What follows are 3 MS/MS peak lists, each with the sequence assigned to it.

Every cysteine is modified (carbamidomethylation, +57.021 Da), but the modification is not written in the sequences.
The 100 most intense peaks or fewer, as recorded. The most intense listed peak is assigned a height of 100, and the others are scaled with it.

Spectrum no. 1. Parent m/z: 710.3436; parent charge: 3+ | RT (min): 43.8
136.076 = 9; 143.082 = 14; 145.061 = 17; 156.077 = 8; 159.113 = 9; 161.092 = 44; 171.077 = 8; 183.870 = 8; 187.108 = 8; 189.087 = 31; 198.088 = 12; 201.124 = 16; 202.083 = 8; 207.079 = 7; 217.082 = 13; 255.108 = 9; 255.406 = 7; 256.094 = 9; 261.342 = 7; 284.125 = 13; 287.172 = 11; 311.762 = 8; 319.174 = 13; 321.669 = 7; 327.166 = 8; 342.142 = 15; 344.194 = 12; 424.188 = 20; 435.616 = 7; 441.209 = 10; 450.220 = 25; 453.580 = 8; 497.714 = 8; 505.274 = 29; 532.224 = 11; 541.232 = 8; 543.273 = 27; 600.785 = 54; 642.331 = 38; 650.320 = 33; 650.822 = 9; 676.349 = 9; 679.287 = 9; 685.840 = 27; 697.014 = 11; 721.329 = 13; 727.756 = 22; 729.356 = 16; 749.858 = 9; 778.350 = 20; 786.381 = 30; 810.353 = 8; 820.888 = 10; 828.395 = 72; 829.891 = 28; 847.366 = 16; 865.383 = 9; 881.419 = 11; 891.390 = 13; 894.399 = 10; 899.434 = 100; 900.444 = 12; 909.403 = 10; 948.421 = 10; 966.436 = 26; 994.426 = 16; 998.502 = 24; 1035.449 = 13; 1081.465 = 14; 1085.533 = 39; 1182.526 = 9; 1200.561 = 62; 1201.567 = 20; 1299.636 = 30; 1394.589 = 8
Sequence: DTKESRDPRDSRSTRDAH
Chance of being right: 90%
Mods: none; Matched intensity: 26%; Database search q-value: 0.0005; Precursor neutral mass: 2128.009 Da
Interpreted peaks: 156.077: y1, 189.087: a2, 217.082: b2, 327.166: b3-H2O, 342.142: y3, 543.273: b9^2+, 600.785: b10^2+, 828.395: y14^2+, 1085.533: b9, 1200.561: b10, 1201.567: b10 isotope

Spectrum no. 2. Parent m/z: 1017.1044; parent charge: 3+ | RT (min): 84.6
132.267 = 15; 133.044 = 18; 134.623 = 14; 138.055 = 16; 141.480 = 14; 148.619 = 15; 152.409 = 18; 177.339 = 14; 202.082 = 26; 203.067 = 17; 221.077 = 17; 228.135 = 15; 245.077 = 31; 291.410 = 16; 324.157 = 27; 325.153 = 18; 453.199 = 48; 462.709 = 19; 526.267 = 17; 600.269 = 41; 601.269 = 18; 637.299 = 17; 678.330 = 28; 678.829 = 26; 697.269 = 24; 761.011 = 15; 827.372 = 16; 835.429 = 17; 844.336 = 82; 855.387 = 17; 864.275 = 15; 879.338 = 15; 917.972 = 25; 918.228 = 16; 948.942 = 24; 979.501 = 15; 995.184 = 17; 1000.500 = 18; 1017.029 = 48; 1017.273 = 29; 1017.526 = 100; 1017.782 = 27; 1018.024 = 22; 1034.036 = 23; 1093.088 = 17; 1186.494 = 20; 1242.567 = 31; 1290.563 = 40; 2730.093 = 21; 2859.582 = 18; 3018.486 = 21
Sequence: DEPPEEFPSASVSNICPSNLNQSNGTGDS
Chance of being right: 90%
Mods: only the fixed ones; Matched intensity: 32%; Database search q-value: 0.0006; Precursor neutral mass: 3048.291 Da
Interpreted peaks: 133.044: immonium C(cam), 203.067: y2-H2O, 221.077: y2, 245.077: b2, 324.157: internal EPP, 453.199: internal EPPE, 600.269: internal PPEEF, 601.269: internal PPEEF isotope, 697.269: b6, 844.336: b7, 879.338: y9, 1186.494: b11, 1290.563: y13

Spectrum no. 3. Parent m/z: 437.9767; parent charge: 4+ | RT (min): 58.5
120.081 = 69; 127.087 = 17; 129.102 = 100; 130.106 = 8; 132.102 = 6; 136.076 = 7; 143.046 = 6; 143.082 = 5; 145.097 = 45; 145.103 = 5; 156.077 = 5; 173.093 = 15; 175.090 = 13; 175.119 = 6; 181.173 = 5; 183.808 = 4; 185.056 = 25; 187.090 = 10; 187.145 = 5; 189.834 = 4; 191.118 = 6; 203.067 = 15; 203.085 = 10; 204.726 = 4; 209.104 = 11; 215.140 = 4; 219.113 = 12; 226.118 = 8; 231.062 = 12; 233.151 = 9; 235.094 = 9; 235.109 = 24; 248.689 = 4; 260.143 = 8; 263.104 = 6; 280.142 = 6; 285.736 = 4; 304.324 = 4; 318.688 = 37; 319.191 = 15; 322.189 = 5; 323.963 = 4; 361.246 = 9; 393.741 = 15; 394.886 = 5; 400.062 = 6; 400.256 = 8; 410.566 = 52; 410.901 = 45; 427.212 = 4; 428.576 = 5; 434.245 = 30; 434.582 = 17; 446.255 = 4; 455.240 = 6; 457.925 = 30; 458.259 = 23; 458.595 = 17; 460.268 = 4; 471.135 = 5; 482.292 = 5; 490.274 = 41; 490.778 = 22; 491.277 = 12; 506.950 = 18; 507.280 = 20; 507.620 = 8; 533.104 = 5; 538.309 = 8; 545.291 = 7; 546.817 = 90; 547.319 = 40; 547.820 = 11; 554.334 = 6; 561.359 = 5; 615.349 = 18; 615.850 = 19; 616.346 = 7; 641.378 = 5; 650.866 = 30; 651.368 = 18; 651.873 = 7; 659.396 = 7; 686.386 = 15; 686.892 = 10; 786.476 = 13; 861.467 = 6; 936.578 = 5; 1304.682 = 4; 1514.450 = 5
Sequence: DDFAAHLTLEHRAPR
Chance of being right: 99%
Mods: none; Matched intensity: 65%; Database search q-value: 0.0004; Precursor neutral mass: 1747.878 Da
Interpreted peaks: 120.081: immonium F, 143.082: internal AA, 175.119: y1, 187.145: internal LT-CO, 191.118: internal FA-CO, 203.067: a2, 209.104: internal AH, 215.140: internal LT, 219.113: internal FA, 231.062: b2, 235.109: internal DF-CO, 263.104: internal DF, 280.142: internal AAH, 318.688: y5^2+, 319.191: y5^2+ isotope, 322.189: internal AHL, 410.566: y10^3+, 410.901: y10^3+ isotope, 427.212: internal FAAH, 434.245: y11^3+, 434.582: y11^3+ isotope, 457.925: y12^3+, 458.259: y12^3+ isotope, 458.595: y12^3+ 2nd isotope, 490.274: y8^2+, 490.778: y8^2+ isotope, 491.277: y8^2+ 2nd isotope, 506.950: y13^3+, 507.280: y13^3+ isotope, 507.620: y13^3+ 2nd isotope, 538.309: y9-NH3^2+, 545.291: y14^3+, 546.817: y9^2+, 547.319: y9^2+ isotope, 547.820: y9^2+ 2nd isotope, 615.349: y10^2+, 615.850: y10^2+ isotope, 616.346: y10^2+ 2nd isotope, 650.866: y11^2+, 651.368: y11^2+ isotope, 651.873: y11^2+ 2nd isotope, 686.386: y12^2+, 686.892: y12^2+ isotope, 861.467: y7-NH3

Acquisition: Digestion was done with Asp-N. Acquired on Orbitrap Exploris 480 with HCD.